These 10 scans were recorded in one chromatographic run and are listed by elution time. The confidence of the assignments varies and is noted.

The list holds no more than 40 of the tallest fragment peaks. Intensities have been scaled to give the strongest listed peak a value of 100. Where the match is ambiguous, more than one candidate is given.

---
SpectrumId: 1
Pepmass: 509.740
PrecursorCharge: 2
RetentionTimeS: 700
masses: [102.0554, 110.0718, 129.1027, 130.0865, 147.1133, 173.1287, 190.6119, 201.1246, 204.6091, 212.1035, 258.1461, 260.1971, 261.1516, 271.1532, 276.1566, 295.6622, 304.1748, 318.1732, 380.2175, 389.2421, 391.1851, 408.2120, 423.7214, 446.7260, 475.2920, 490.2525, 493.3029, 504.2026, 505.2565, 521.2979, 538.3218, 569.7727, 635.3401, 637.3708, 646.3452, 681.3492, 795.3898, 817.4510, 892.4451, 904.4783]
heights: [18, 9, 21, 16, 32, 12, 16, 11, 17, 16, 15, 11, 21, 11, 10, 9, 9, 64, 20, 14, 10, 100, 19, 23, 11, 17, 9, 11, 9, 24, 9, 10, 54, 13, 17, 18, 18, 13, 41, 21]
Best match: ENEGVDDIK
Match probability: 0.90
Alternative assignments: none close
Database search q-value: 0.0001; Protein's organism: Nitratidesulfovibrio vulgaris
Peak assignments: 102.06 = a1, 129.10 = y1-H2O, 130.09 = y1-NH3, 147.11 = y1, 260.20 = y2, 490.25 = y4, 646.35 = y6

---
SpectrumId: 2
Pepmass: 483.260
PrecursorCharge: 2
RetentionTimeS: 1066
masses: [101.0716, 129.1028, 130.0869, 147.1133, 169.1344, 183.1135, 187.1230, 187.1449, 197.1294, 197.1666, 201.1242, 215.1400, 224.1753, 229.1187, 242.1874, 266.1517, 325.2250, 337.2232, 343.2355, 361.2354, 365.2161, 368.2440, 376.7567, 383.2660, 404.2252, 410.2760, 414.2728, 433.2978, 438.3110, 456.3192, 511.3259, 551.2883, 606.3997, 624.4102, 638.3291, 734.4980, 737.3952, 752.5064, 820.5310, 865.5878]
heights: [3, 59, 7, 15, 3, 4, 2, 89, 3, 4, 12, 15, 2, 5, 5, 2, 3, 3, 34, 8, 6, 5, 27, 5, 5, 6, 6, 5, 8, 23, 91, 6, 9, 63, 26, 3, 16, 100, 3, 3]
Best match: EVVSFTQR
Match probability: 0.90
Alternative assignments: none close
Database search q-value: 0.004; Protein's organism: Nitratidesulfovibrio vulgaris
Peak assignments: 101.07 = Q immonium, 201.12 = a2, 229.12 = b2, 404.23 = y3, 551.29 = y4, 638.33 = y5, 737.40 = y6
Likely co-fragmented peptide: TIKLPAPVK (2+), giving 147.11 = y1, 215.14 = b2, 343.24 = b3, 414.27 = y4, 456.32 = b4, 511.33 = y5, 624.41 = b6, 752.51 = y7, 820.53 = b8, 865.59 = y8

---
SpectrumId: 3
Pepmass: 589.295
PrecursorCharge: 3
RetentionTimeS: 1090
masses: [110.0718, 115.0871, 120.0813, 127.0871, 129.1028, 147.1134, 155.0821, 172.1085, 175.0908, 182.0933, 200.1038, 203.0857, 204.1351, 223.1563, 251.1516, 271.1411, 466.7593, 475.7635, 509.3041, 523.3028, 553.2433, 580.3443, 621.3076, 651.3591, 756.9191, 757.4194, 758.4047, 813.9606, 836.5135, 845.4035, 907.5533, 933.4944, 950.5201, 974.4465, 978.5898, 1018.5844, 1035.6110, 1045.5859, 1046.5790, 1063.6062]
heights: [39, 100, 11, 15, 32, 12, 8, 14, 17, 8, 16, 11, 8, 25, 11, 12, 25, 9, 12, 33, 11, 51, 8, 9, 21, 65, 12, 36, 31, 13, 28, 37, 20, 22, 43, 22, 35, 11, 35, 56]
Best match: KEMVNKTEWMENVK
Match probability: 0.35
Alternative assignments: EMVNKTEWMENVKK, probability 0.25
Peak assignments (best match): 129.10 = y1-H2O, 147.11 = y1

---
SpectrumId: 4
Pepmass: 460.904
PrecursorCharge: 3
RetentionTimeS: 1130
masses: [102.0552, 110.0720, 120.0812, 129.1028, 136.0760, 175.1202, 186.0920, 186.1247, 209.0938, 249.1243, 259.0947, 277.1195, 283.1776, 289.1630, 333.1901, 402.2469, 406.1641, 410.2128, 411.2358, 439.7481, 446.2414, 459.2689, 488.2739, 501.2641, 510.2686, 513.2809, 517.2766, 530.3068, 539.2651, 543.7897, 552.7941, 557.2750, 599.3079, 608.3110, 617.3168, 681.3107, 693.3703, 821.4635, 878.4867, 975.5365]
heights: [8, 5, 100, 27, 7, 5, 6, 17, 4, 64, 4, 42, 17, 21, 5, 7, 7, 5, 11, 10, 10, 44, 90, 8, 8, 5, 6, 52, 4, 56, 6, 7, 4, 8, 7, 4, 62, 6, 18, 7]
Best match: FEEPGKYAGLGGR
Match probability: 0.99
Alternative assignments: none close
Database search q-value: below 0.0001; Protein's organism: Nitratidesulfovibrio vulgaris
Peak assignments: 102.06 = E immonium, 120.08 = F immonium, 136.08 = Y immonium, 175.12 = y1, 186.12 = int GK, 249.12 = a2, 259.09 = int EE, 277.12 = b2, 283.18 = int PGK, 289.16 = y3, 402.25 = y4, 406.16 = b3, 411.24 = y8++, 439.75 = y9++, 446.24 = int PGKY, 459.27 = y5, 488.27 = y10++, 513.28 = y6-NH3, 517.28 = int PGKYA, 530.31 = y6, 543.79 = y11-H2O++, 552.79 = y11++, 608.31 = y12-H2O++, 617.32 = y12++, 693.37 = y7, 821.46 = y8, 878.49 = y9, 975.54 = y10

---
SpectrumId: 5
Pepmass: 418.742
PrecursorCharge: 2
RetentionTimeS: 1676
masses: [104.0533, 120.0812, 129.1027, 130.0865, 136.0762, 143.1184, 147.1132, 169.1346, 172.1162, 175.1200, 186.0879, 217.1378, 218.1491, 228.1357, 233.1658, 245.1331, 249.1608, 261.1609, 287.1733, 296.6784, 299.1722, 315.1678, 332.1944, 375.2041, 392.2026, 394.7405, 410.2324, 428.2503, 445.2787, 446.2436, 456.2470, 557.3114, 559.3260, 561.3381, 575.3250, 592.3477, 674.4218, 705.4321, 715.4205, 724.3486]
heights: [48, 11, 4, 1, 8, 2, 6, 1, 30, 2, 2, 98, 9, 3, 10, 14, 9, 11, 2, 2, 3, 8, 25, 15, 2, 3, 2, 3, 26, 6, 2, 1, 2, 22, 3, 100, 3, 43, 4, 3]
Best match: MLFLNAK
Match probability: 0.99
Alternative assignments: none close
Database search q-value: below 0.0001; Protein's organism: Methanococcus maripaludis
Peak assignments: 104.05 = M immonium, 120.08 = F immonium, 129.10 = y1-H2O, 130.09 = y1-NH3, 147.11 = y1, 186.09 = int NA, 217.14 = a2, 218.15 = y2, 228.14 = int LN, 233.17 = int LF-CO, 245.13 = b2, 261.16 = int LF, 296.68 = y5++, 299.17 = int LNA, 315.17 = y3-NH3, 332.19 = y3, 375.20 = int FLN, 392.20 = b3, 428.25 = y4-NH3, 445.28 = y4, 446.24 = int FLNA, 575.33 = y5-NH3, 592.35 = y5, 705.43 = y6

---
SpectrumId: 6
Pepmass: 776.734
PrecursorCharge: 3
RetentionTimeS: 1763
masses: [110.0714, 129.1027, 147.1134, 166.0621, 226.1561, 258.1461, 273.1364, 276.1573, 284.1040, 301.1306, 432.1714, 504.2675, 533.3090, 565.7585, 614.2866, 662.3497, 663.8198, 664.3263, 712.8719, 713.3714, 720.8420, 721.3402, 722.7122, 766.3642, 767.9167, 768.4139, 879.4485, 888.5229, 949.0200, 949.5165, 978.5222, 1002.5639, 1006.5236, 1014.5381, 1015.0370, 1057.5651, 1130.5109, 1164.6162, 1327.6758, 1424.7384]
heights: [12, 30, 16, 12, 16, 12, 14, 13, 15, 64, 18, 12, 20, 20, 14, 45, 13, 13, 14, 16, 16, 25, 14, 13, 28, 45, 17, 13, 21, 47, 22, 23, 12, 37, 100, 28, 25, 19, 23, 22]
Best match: YHMGIDRDAAPVNLIESSAIR
Match probability: 0.90
Alternative assignments: none close
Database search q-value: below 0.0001; Protein's organism: Nitratidesulfovibrio vulgaris
Peak assignments: 110.07 = H immonium, 273.14 = a2, 301.13 = b2, 432.17 = b3, 533.31 = y5, 565.76 = b10++, 614.29 = b11++, 662.35 = y6, 663.82 = b12++, 664.33 = b12++ M+1, 720.84 = b13++, 721.34 = b13++ M+1, 888.52 = y8, 949.02 = y18++, 949.52 = y18++ M+1, 1002.56 = y9, 1014.54 = y19++, 1130.51 = b10
Likely co-fragmented peptide: KPYSVVLFDEVEK (2+), giving 147.11 = y1, 226.16 = b2, 276.16 = y2, 504.27 = y4, 766.36 = y6, 879.45 = y7, 978.52 = y8, 1164.62 = y10, 1424.74 = y12

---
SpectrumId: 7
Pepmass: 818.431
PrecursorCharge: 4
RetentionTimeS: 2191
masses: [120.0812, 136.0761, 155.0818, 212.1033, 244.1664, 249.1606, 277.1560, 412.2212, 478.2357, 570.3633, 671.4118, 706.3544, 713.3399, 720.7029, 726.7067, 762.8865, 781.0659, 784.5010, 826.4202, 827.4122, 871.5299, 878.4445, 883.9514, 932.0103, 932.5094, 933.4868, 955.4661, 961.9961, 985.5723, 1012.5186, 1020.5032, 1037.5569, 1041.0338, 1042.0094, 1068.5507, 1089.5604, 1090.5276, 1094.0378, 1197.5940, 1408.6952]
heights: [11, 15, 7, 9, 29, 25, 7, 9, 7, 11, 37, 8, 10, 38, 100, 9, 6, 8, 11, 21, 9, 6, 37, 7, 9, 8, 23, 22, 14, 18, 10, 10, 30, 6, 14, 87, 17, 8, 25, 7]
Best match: GQYGHAVIEIEPNPGKGYEFVNSITGGVIPK
Match probability: 0.90
Alternative assignments: none close
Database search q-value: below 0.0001; Protein's organism: Nitratidesulfovibrio vulgaris
Peak assignments: 120.08 = F immonium, 136.08 = Y immonium, 244.17 = y2, 478.24 = b9++, 570.36 = y6, 671.41 = y7, 713.34 = b7, 784.50 = y8, 826.42 = b8, 871.53 = y9, 932.01 = y18++, 932.51 = y18++ M+1, 955.47 = b9, 985.57 = y10, 1020.50 = b19++, 1037.56 = y20++, 1068.55 = b10, 1094.04 = b20++, 1197.59 = b11, 1408.70 = b13

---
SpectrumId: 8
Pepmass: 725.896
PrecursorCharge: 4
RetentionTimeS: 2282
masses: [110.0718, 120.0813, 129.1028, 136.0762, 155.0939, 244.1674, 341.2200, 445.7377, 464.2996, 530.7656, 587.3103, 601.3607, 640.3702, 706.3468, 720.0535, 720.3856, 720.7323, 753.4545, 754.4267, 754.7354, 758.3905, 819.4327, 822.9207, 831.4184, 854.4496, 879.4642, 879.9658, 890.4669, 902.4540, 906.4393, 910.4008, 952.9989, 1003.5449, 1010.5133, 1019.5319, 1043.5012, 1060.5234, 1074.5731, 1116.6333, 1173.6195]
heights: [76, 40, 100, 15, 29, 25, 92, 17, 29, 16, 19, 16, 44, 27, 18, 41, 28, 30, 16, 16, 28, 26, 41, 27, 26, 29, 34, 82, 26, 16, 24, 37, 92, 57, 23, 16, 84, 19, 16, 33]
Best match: IREMVELPMRYPELFDKLGIEPPK
Match probability: 0.90
Alternative assignments: none close
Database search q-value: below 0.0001; Protein's organism: Methanococcus maripaludis
Peak assignments: 120.08 = F immonium, 129.10 = y1-H2O, 136.08 = Y immonium, 244.17 = y2, 341.22 = y3, 640.37 = y6, 753.45 = y7, 758.39 = b6, 822.92 = b13++, 854.45 = b7-NH3, 879.46 = b14++, 879.97 = b14++ M+1, 953.00 = b15++, 1010.51 = b16++

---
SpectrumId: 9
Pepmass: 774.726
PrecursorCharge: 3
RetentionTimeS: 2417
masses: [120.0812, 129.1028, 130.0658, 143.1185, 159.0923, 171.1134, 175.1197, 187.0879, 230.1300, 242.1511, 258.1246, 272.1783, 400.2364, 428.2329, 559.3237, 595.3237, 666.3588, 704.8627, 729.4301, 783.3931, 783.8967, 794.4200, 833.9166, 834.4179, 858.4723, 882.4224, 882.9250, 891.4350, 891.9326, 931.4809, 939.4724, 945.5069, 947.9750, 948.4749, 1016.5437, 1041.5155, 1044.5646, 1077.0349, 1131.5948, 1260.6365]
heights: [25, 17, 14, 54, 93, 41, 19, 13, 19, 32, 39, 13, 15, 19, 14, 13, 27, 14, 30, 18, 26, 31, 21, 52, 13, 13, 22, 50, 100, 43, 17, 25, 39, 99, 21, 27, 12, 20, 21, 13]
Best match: GIAWLDTGTFESLHQASSFVR
Match probability: 0.99
Alternative assignments: none close
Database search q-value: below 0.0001; Protein's organism: Nitratidesulfovibrio vulgaris
Peak assignments: 120.08 = F immonium, 143.12 = a2, 159.09 = W immonium, 171.11 = b2, 175.12 = y1, 230.13 = int AW-CO, 242.15 = b3, 258.12 = int AW, 400.24 = a4, 428.23 = b4, 595.32 = y5, 666.36 = y6, 783.39 = y14++, 783.90 = y14++ M+1, 794.42 = y7, 833.92 = y15++, 882.42 = y16-H2O++, 882.93 = y16-NH3++, 891.44 = y16++, 891.93 = y16++ M+1, 931.48 = y8, 947.98 = y17++, 1044.56 = y9, 1131.59 = y10, 1260.64 = y11
Likely co-fragmented peptide: FGMGDDRVATWAASEGIDVLGR (3+), giving 559.32 = y5, 729.43 = y7, 858.47 = y8, 945.51 = y9, 1016.54 = y10

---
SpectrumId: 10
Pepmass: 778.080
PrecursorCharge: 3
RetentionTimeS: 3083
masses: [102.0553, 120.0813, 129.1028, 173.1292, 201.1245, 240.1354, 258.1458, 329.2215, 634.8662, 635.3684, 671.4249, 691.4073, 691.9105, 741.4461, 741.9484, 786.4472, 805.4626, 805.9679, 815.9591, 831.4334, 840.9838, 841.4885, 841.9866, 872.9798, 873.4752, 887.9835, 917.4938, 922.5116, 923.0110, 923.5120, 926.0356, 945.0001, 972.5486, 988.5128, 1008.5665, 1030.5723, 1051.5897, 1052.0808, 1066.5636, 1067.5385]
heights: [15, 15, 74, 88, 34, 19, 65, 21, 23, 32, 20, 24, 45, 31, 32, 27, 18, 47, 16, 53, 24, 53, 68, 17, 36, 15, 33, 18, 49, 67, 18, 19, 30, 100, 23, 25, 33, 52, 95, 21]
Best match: SLGVSNISESAEKIMDIIAQAR
Match probability: 0.90
Alternative assignments: none close
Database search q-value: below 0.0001; Protein's organism: Methanococcus maripaludis
Peak assignments: 102.06 = E immonium, 173.13 = a2, 201.12 = b2, 240.14 = b3-H2O, 258.15 = b3, 671.42 = y6, 786.45 = y7, 831.43 = y15++, 887.98 = y16++, 917.49 = y8, 945.00 = y17++, 988.51 = y18++, 1030.57 = y9, 1066.56 = y20++

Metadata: The study's record names Nitratidesulfovibrio vulgaris str. Hildenborough and Methanococcus maripaludis S2. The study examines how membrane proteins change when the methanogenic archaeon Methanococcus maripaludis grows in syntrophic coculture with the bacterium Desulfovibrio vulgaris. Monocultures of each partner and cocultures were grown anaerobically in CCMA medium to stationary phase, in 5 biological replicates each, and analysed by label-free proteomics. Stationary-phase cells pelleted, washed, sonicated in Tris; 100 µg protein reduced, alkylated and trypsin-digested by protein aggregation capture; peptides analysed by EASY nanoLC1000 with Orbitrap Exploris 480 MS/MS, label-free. Sample details: material: whole cells; medium: CCMA medium, anaerobic, 37 °C; time: stationary phase. The proteins had been digested by trypsin. These are HCD spectra acquired on Orbitrap Exploris 480.